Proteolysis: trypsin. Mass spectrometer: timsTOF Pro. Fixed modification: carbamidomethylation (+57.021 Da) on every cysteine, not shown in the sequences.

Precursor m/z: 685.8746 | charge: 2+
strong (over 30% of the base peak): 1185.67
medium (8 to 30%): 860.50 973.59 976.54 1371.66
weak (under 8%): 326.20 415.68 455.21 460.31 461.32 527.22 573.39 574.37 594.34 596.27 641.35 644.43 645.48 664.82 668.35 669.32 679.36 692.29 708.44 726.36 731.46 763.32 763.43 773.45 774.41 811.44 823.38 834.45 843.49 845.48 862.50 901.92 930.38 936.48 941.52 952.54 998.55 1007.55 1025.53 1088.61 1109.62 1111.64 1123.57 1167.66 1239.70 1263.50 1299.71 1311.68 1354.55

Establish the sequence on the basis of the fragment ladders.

The precursor, m/z 685.8746 with charge state 2+, has neutral mass 1369.735 Da.

y ions read from the C-terminal end; the starting point is water plus a proton (19.018):
y ion 460.31: +441.29 = a stretch of undetermined residues
y ion 573.39: +113.08 = L/I
y ion 644.43: +71.04 = A
y ion 731.46: +87.03 = S
y ion 860.50: +129.04 = E
y ion 973.59: +113.09 = L/I
y ion 1088.61: +115.02 = D
y ion 1185.67: +97.06 = P
y ion 1299.71: +114.04 = N
From the end of the y ladder to the whole peptide (MH+): 71.03 = A

Partial sequence: ANPDLESAL[441.29]. L = Leu or Ile.

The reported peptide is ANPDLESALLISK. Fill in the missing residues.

441.29: LISK, 441.295 by calculation
Peptide mass: 1369.745 Da (calculated).

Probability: 99%
Peak assignments: 460.31 = y4, 573.39 = y5, 641.35 = y12-H2O 2+, 644.43 = y6, 731.46 = y7, 843.49 = y8-NH3, 860.50 = y8, 973.59 = y9, 1088.61 = y10, 1167.66 = y11-H2O, 1185.67 = y11, 1299.71 = y12